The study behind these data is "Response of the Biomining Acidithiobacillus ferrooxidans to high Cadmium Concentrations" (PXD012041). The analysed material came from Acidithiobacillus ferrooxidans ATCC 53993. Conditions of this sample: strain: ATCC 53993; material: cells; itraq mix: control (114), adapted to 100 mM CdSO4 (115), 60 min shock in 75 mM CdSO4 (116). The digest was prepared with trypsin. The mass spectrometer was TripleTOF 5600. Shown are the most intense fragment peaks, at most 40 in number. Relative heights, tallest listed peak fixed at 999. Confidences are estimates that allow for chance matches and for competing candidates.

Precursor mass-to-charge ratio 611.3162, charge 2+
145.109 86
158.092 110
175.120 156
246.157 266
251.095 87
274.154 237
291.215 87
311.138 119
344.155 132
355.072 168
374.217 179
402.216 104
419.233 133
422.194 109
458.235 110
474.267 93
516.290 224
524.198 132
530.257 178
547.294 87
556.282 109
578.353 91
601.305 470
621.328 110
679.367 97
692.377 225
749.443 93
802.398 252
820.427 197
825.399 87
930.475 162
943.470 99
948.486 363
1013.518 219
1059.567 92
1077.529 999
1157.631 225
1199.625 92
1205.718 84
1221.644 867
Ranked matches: {"(+144.10)-EQQAFIEGR": "99%"}
Error: -7.6 ppm
Share of listed intensity explained: 37%
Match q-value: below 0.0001
Source protein: Transcription elongation factor GreA (greA, A0A2W1KSU9)
Species: Acidithiobacillus ferrooxidans
Neutral mass: 1220.618 Da
Labelled peaks:
mz,ion
175.120,y(1)
474.267,y(4)
621.328,y(5)
692.377,y(6)
820.427,y(7)
948.486,y(8)
274.154,b(1)
402.216,b(2)
601.305,b(4)
158.092,y(1)-NH3
344.155,y(3)-NH3
930.475,y(8)-H2O
246.157,a(1)
374.217,a(2)
145.109,whole tag